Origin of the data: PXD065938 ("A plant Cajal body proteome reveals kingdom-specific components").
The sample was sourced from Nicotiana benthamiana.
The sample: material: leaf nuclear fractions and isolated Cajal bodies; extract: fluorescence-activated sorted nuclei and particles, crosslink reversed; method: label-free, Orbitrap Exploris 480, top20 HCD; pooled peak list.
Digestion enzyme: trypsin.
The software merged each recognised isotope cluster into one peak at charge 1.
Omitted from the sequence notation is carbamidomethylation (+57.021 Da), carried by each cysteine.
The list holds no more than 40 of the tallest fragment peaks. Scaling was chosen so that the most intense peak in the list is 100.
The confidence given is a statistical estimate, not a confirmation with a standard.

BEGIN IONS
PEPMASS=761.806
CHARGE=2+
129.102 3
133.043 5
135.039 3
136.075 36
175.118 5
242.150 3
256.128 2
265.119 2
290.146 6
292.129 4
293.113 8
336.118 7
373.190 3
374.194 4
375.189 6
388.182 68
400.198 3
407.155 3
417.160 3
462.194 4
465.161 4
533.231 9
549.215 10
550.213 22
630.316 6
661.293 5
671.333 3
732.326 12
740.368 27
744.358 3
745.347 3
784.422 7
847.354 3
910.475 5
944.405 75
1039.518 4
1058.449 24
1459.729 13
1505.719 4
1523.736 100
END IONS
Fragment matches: {"imm(Y)": 136.075, "y1": 175.118, "y2": 290.146, "b3": 336.118, "int. YEN": 407.155, "y4": 462.194, "b4": 465.161, "y5": 533.231, "y6": 661.293, "y7": 732.326, "y8": 847.354, "y9": 944.405, "y10": 1058.449}
Candidate peptides:
1) GDYENPDAQAGDDR | high, 99%
PTMs: none; Theoretical neutral mass: 1521.5968 Da; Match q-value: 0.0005; Precursor neutral mass: 1521.597 Da